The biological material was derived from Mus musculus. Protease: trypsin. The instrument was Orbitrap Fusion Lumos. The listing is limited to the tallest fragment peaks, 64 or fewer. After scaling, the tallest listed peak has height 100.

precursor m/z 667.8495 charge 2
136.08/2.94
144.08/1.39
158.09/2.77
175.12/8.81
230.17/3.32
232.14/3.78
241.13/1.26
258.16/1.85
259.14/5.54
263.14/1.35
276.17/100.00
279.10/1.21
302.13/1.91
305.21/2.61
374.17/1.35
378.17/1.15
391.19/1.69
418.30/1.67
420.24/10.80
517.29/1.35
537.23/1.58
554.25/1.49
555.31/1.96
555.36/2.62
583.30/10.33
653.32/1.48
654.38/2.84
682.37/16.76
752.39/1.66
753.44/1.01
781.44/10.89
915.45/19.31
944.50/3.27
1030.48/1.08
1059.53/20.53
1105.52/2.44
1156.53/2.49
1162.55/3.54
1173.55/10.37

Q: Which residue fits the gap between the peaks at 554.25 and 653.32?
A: Subtraction gives 99.07, which matches the residue mass of valine (V) (99.07).

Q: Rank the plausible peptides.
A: [TMTpro]-DYVVYDTR
Estimated confidence: 99%

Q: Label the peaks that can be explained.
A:
mz,ion
136.08,imm. Y
158.09,y1-NH3+
175.12,y1+
258.16,y2-H2O+
259.14,y2-NH3+
263.14,int(YV)
276.17,y2+
279.10,int(YD)
305.21,intact tag
374.17,y3-NH3+
378.17,int(VYD)
391.19,y3+
420.24,b1+
537.23,y4-NH3+
554.25,y4+
555.31,a2+
583.30,b2+
653.32,y5+
654.38,a3+
682.37,b3+
752.39,y6+
753.44,a4+
781.44,b4+
915.45,y7+
944.50,b5+
1059.53,b6+

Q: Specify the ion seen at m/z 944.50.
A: The signal at m/z 944.50 is annotated b5+: the first 5 residues (DYVVY), charge 1+.

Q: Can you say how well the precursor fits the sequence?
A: Calculation gives m/z 667.8492, hence an error of +0.4 ppm.

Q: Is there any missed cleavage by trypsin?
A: No missed cleavages.

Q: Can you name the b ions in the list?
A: b1, b2, b3, b4, b5 and b6.